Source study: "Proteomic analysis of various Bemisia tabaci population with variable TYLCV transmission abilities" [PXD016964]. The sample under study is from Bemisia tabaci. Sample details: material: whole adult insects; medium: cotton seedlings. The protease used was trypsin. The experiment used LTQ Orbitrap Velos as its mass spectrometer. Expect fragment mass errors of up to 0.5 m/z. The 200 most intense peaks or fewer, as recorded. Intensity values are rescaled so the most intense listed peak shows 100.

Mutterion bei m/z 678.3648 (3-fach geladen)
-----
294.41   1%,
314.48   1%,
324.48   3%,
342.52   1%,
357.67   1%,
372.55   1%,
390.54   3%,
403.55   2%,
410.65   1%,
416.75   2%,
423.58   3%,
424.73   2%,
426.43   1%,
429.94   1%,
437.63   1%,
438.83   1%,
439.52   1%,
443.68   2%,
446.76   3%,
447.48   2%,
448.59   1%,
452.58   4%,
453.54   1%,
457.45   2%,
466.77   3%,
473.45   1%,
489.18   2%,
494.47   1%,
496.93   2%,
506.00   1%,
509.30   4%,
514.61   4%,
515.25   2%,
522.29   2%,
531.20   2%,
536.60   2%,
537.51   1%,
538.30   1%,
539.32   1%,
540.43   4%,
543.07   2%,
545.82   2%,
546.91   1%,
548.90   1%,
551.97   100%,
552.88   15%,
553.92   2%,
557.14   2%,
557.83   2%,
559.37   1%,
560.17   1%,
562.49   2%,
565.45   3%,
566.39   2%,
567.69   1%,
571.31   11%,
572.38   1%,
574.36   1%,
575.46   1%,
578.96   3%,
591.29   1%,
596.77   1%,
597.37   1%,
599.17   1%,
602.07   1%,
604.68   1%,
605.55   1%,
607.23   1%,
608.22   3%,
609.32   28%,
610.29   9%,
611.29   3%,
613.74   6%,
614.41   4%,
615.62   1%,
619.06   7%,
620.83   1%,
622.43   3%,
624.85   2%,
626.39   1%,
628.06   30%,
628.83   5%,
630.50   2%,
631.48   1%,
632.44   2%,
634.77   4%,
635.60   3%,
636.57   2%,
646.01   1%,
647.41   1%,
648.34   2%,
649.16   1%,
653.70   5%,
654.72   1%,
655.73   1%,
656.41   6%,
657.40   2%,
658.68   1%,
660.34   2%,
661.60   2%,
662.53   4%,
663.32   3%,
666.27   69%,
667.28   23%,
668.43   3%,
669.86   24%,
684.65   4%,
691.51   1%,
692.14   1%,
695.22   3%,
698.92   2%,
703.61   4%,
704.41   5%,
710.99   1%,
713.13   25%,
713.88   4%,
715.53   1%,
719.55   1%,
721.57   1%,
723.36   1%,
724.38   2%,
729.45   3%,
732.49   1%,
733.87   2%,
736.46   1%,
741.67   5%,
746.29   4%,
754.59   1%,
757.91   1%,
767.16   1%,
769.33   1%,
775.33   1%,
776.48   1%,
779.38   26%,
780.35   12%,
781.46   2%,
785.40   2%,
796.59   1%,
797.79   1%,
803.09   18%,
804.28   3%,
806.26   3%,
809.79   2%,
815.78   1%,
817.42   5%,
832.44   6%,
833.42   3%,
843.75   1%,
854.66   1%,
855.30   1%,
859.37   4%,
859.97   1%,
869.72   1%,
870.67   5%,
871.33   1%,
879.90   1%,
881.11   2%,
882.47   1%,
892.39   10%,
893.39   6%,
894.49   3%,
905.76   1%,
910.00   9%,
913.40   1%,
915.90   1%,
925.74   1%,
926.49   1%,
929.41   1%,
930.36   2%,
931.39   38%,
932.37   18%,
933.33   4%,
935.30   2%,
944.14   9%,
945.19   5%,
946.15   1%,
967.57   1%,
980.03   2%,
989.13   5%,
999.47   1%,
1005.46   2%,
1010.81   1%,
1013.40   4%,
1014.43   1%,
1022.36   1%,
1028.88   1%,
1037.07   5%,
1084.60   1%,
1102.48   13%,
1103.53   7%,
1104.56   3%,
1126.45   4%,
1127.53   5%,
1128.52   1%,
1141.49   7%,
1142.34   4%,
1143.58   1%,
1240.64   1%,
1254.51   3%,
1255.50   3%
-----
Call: KVGSTTEEVPIIIGGEEFK
Assignment confidence: near certain
Modifications: none | Formula: C91H149N21O31 | Matched intensity: 52% | Cleavages seen: 6 of 18 | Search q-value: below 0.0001 | Stretches of unproven order: K1-E8, P10-I11, G15-K19
Annotation:
m/z 609.32: y(5)
m/z 666.27: y(6)
m/z 779.38: y(7)
m/z 892.39: y(8)
m/z 1102.48: y(10)
m/z 832.44: b(8)
m/z 931.39: b(9)
m/z 1141.49: b(11)
m/z 571.31: b(11)++
m/z 1254.51: b(12)
m/z 628.06: b(12)++
m/z 713.13: b(14)++
m/z 551.97: y(10)++ or y(4)
m/z 944.14: b(18)++ or y(18)-H2O++
m/z 610.29: y(5) isotope
m/z 667.28: y(6) isotope
m/z 780.35: y(7) isotope
m/z 833.42: b(8) isotope
m/z 893.39: y(8) isotope
m/z 932.37: b(9) isotope
m/z 1103.53: y(10) isotope
m/z 1142.34: b(11) isotope